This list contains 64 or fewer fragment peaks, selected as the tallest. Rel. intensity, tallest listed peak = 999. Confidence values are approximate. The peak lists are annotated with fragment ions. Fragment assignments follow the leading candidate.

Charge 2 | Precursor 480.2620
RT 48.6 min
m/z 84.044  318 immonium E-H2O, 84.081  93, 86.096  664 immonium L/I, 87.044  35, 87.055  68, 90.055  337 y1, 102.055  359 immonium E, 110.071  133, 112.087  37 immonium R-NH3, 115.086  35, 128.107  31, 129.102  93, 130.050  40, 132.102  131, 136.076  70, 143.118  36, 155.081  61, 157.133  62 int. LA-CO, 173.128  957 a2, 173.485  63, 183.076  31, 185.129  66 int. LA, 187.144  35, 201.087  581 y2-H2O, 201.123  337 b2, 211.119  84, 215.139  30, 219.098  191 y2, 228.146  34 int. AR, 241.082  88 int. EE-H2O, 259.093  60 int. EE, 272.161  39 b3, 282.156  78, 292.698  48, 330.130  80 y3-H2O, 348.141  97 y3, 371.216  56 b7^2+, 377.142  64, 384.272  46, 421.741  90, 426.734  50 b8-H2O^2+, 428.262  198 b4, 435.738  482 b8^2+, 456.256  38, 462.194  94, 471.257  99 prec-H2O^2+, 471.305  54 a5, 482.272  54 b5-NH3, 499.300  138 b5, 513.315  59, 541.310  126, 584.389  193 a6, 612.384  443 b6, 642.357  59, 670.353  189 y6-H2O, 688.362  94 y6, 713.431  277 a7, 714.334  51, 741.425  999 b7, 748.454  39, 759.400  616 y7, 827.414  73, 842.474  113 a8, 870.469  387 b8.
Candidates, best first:
* SLARALEEA (99%)
Modifications: none
Calculated mass: 958.5084 Da
Bond coverage: 7 of 8
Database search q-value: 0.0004
Neutral mass: 958.509 Da
Order taken from the database: S1-L2

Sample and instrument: Source species: Homo sapiens. Experimental condition: run type: fraction series; strain: SK-N-MC expressing HLA-A*02:01; material: cells; health: Ewing sarcoma; treatment: interferon gamma; dose: 100 IU/mL; time: 24 h; extract: HLA class I peptides (bb7.2 immunoprecipitation); fraction: 8. Prep note: protease digestion skipped. Measured on Orbitrap Fusion (HCD).